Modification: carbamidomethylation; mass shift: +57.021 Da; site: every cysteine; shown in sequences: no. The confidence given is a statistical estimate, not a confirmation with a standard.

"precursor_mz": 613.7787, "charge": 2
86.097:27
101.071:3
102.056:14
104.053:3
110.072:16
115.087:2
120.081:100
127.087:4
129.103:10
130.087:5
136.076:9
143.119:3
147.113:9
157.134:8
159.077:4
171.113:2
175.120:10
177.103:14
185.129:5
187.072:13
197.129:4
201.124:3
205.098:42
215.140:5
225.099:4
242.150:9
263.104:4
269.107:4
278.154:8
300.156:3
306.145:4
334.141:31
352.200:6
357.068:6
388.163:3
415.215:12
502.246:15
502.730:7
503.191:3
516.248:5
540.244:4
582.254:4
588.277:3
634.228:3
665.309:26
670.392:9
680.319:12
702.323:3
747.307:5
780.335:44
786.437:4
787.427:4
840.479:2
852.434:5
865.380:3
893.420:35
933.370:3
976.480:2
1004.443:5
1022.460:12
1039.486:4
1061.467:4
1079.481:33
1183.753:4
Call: FGELDYSHMK
Match confidence: 0.99
Elemental formula: C55H79N13O17S
Backbone bonds with an ion: 9 of 9
Measured neutral mass: 1225.543 Da
Order not shown by the fragments: none
Peak annotations:
| m/z | ion |
|---|---|
| 86.097 | immonium L/I |
| 102.056 | immonium E |
| 104.053 | immonium M |
| 110.072 | immonium H |
| 120.081 | immonium F |
| 129.103 | y1-H2O+ |
| 130.087 | y1-NH3+ |
| 136.076 | immonium Y |
| 147.113 | y1+ |
| 159.077 | internal GE-CO |
| 177.103 | a2+ |
| 187.072 | internal GE |
| 205.098 | b2+ |
| 225.099 | internal SH |
| 269.107 | internal HM |
| 278.154 | y2+ |
| 300.156 | internal GEL |
| 306.145 | a3+ |
| 334.141 | b3+ |
| 388.163 | internal YSH |
| 415.215 | y3+ |
| 502.246 | y4+ |
| 502.730 | y8-H2O++ |
| 503.191 | internal DYSH |
| 540.244 | y9++ |
| 665.309 | y5+ |
| 780.335 | y6+ |
| 893.420 | y7+ |
| 1004.443 | y8-H2O+ |
| 1022.460 | y8+ |
| 1061.467 | y9-H2O+ |
| 1079.481 | y9+ |

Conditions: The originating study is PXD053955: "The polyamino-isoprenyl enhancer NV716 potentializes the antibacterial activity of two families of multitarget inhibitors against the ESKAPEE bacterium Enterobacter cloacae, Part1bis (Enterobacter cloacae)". The sample is from Enterobacter cloacae. Sample details: strain: ATCC 23355; material: cell lysate; extract: streptavidin enrichment of click-labelled proteins. Digestion enzyme: trypsin. The data come from Q Exactive Plus. Where isotope peaks gave a fragment's charge, it was converted to its singly charged m/z.